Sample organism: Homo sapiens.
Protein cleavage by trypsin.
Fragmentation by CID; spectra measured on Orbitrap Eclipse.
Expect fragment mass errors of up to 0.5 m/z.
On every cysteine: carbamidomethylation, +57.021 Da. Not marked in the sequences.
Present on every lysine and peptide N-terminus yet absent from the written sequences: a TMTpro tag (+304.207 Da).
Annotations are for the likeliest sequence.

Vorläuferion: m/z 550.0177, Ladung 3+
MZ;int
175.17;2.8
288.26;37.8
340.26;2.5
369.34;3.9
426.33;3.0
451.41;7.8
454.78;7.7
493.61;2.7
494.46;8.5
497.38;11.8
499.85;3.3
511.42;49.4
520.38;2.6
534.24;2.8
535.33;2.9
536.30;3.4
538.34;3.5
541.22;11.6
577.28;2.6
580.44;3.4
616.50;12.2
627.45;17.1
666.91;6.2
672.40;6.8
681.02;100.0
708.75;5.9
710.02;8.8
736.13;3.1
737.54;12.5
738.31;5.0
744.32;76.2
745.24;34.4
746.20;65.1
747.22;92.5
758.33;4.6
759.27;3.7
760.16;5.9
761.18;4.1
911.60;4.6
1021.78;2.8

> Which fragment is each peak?
175.17 → y1 +R
288.26 → y2 +L
627.45 → y5 +PLE
911.60 → y8 +NGI
369.34 → b1^2 +K
426.33 → b2^2 +N
1021.78 → b4 +GI
511.42 → b4^2
616.50 → b6^2 +PL
681.02 → b7^2 +E
737.54 → b1 or b8^2

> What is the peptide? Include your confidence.
1) KNGIPLELR	99%

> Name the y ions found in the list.
y1, y2, y5 and y8.

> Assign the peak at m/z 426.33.
What appears at m/z 426.33 is b2^2, namely the first 2 residues (KN), charge 2+.